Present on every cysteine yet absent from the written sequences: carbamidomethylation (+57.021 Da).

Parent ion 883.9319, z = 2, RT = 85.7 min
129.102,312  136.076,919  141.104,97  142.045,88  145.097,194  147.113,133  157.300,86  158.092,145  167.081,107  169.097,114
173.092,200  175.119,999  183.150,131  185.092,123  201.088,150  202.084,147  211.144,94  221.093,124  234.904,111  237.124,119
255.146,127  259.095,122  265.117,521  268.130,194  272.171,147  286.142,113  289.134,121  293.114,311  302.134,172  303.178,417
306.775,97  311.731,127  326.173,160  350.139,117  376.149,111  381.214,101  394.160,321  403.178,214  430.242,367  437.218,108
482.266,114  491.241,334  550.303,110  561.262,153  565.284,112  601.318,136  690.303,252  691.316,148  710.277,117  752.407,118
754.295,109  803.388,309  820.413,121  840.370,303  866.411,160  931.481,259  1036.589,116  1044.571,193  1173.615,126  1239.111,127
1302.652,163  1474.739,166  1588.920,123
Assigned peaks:
175.119,y1
303.178,y2
561.262,y4
690.303,y5
803.388,y6
931.481,y7
1044.571,y8
1173.615,y9
1302.652,y10
1474.739,y12
293.114,b2
394.160,b3
158.092,y1-NH3
376.149,b3-H2O
265.117,a2
145.097,int(TA-CO)
173.092,int(TA)
201.088,int(AE)
302.134,int(ETA)
136.076,Y immonium
Proposed sequence: YETAEELKLEEEQR (99%)
Modifications: none; Chemical formula: C75H119N19O30; Error: +6.9 ppm; Matched intensity: 50%; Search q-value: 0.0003; Neutral mass: 1765.849 Da; Stretches of unproven order: Y1-E2

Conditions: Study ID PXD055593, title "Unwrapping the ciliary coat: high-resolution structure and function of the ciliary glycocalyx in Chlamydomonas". Species sampled: Chlamydomonas reinhardtii. The sample: strain: M32; genotype: wild type; material: isolated cilia. Protease for the digest: trypsin. The spectra come from Q Exactive HF, and fragmentation was by HCD.